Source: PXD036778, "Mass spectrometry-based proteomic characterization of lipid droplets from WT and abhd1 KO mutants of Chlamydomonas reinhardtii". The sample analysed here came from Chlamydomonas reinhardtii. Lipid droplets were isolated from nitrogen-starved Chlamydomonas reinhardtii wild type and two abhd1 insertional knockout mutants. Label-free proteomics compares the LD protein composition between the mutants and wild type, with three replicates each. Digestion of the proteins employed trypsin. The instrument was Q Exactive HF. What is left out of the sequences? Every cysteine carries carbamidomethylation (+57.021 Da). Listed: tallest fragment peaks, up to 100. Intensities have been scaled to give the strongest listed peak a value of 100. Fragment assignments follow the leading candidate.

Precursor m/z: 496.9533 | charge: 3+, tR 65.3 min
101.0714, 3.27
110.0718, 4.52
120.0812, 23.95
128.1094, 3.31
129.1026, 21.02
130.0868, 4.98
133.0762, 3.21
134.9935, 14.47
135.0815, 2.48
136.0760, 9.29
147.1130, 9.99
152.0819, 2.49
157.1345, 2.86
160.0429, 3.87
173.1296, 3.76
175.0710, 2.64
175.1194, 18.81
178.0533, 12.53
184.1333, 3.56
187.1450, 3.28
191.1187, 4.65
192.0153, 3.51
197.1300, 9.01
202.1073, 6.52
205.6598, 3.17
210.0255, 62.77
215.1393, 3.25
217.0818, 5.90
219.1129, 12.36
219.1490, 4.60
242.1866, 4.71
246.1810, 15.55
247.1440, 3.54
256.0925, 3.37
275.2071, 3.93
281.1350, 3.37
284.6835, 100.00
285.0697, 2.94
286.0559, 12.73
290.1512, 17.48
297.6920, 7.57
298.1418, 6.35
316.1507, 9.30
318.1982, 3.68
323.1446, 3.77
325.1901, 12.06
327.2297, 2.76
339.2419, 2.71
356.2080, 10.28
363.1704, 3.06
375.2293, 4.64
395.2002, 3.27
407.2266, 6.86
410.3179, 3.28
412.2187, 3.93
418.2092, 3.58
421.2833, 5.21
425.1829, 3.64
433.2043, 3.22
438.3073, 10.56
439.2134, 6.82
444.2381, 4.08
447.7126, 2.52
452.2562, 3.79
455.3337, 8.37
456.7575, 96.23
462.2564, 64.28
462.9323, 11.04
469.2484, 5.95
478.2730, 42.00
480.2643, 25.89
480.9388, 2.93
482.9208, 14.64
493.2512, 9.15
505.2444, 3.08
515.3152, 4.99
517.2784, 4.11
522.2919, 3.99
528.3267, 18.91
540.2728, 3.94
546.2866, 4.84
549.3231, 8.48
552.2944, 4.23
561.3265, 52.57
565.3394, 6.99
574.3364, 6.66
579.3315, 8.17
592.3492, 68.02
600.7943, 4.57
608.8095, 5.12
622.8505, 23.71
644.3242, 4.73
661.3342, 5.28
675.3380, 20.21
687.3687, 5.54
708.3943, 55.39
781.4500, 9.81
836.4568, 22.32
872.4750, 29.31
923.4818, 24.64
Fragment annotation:
m/z 147.1130: y1
m/z 246.1810: y2
m/z 375.2293: y3
m/z 462.2564: y4
m/z 561.3265: y5
m/z 708.3943: y6
m/z 836.4568: y8
m/z 923.4818: y9
m/z 242.1866: b2
m/z 339.2419: b3
m/z 438.3073: b4
m/z 781.4500: b8
m/z 129.1026: y1-H2O
m/z 130.0868: y1-NH3
m/z 444.2381: y4-H2O
m/z 517.2784: y10-H2O++
m/z 421.2833: b4-NH3
m/z 318.1982: b6-H2O++
m/z 298.1418: internal-VSE-H2O
m/z 316.1507: internal-VSE
m/z 325.1901: internal-PVQ
m/z 412.2187: internal-PVQS
m/z 101.0714: Imm-Q
m/z 120.0812: Imm-F
Leading candidate: KLPVQSGAFVSEVK
Reliability: 0.99
Mods: none; Formula: C68H113N17O20; Theoretical neutral mass: 1487.8348 Da; Mass error: +2.2 ppm; Backbone bonds with an ion: 11 of 13; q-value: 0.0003; Taxon: Chlamydomonas reinhardtii